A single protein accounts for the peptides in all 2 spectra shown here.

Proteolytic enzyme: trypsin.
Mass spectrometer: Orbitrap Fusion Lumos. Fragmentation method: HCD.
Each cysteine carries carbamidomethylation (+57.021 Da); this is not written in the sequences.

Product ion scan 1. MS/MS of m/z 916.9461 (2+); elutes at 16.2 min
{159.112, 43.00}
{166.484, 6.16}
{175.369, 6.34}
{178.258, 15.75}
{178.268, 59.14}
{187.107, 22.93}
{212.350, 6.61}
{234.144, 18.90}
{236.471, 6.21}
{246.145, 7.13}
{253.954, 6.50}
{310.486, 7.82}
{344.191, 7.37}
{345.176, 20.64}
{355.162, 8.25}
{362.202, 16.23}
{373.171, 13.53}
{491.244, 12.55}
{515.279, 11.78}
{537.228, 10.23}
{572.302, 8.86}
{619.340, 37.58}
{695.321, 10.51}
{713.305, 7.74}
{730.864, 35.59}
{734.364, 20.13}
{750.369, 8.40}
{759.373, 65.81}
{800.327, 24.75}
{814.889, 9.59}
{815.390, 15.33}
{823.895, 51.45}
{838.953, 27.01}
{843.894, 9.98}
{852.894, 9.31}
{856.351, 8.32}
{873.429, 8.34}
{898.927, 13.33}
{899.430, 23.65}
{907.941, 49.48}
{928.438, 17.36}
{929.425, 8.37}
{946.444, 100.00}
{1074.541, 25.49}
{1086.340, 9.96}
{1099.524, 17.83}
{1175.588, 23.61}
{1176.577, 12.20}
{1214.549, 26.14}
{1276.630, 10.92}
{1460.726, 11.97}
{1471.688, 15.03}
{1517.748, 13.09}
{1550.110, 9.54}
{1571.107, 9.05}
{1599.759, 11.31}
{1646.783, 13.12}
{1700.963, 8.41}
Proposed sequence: SVEGPSTTKPDDKEQSK (prob. 0.99)
Peak labels: 234.144 is y_2, 362.202 is y_3, 491.244 is y_4, 619.340 is y_5, 734.364 is y_6, 946.444 is y_8, 1074.541 is y_9, 1175.588 is y_10, 1276.630 is y_11, 1460.726 is y_13, 730.864 is y_13²⁺, 1517.748 is y_14, 759.373 is y_14²⁺, 1646.783 is y_15, 823.895 is y_15²⁺, 873.429 is y_16²⁺, 187.107 is b_2, 373.171 is b_4, 1099.524 is b_11, 1214.549 is b_12, 1471.688 is b_14, 1599.759 is b_15, 843.894 is b_16²⁺, 344.191 is y_3-H2O, 345.176 is y_3-NH3, 928.438 is y_8-H2O, 929.425 is y_8-NH3, 750.369 is y_14-H2O²⁺, 814.889 is y_15-H2O²⁺, 815.390 is y_15-NH3²⁺, 355.162 is b_4-H2O, 159.112 is a_2, 907.941 is p-H2O²⁺, 515.279 is internal PSTTK, 713.305 is internal PDDKEQ

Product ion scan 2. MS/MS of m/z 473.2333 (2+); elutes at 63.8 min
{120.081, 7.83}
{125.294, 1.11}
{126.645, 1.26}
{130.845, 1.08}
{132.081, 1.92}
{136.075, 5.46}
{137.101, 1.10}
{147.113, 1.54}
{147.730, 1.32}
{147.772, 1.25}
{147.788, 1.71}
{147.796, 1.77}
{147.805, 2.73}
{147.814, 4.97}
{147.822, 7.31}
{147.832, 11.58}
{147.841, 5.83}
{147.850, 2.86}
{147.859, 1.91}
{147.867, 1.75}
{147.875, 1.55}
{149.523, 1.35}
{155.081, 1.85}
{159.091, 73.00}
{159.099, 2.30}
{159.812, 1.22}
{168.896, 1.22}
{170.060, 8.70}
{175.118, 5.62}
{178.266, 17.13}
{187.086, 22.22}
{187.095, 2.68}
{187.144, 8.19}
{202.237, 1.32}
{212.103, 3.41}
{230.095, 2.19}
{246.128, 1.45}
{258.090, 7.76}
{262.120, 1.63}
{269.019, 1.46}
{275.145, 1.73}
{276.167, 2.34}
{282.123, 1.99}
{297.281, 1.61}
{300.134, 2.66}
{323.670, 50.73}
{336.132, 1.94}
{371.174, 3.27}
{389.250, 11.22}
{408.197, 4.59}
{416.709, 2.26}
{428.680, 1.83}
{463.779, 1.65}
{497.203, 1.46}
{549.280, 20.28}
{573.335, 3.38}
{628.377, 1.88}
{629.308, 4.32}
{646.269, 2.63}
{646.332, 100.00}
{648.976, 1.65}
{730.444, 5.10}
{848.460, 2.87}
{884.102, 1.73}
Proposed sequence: (ac)-AWPCITR (prob. 0.99)
Peak labels: 175.118 is y_1, 276.167 is y_2, 389.250 is y_3, 549.280 is y_4, 275.145 is y_4²⁺, 646.332 is y_5, 323.670 is y_5²⁺, 416.709 is y_6²⁺, 300.134 is b_2, 629.308 is y_5-NH3, 408.197 is y_6-NH3²⁺, 282.123 is b_2-H2O, 230.095 is internal PC-CO, 258.090 is internal PC, 371.174 is internal PCI, 159.091 is imm W

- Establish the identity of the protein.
  Microtubule associated protein 6 (MAP6, A0A8I5NZJ8, Papio anubis).

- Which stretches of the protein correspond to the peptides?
  AWPCITR (2-8), SVEGPSTTKPDDKEQSK (413-429).

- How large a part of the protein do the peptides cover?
  They account for 24 of the protein's 792 residues (3%).